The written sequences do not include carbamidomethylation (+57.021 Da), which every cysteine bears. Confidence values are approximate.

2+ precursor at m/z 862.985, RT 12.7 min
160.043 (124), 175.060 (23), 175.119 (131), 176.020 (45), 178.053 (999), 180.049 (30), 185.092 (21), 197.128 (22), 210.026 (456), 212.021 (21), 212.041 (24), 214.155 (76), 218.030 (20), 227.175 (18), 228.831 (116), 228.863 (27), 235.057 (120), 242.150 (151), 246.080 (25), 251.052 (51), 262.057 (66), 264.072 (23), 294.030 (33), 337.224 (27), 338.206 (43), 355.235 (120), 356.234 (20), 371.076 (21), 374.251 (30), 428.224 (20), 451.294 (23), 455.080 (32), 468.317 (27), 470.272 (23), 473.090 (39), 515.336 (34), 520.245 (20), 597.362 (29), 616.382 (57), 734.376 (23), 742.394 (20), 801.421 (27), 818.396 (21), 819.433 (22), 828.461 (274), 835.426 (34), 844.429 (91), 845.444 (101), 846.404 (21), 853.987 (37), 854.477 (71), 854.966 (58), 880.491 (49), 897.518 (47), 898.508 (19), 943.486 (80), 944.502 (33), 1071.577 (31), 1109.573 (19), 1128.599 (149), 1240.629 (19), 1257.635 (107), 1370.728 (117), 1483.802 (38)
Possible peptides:
1) QLILEGKDPDLEAKR, probability 99%
PTMs: none
Molecular formula: C75H129N21O25
Theoretical neutral mass: 1723.9468 Da
Bond coverage: 10 of 14
Protein's organism: Homo sapiens
Residues the ladder does not order: Q1-L2, P9-D10, L11-E12, A13-K14
Fragment matches: 175.119 -> y1, 214.155 -> a2, 242.150 -> b2, 337.224 -> b3-H2O, 338.206 -> b3-NH3, 355.235 -> b3, 374.251 -> y3, 451.294 -> b4-NH3, 468.317 -> b4, 597.362 -> b5, 616.382 -> y5, 828.461 -> y7, 853.987 -> prec-H2O²⁺, 854.477 -> prec-NH3²⁺, 880.491 -> b8-NH3, 897.518 -> b8, 943.486 -> y8, 1071.577 -> y9, 1109.573 -> b10, 1128.599 -> y10, 1240.629 -> y11-NH3, 1257.635 -> y11, 1370.728 -> y12, 1483.802 -> y13

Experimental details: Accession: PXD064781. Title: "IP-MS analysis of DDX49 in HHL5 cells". This sample is of Homo sapiens origin. Experimental condition: strain: HHL5; material: hepatocyte cell line cells; treatment: oleic acid/palmitic acid; time: 24 h; extract: anti-Flag immunoprecipitation, SDS-PAGE lane. Proteolysis was carried out with trypsin. Data were collected with HCD fragmentation on Orbitrap Exploris 480.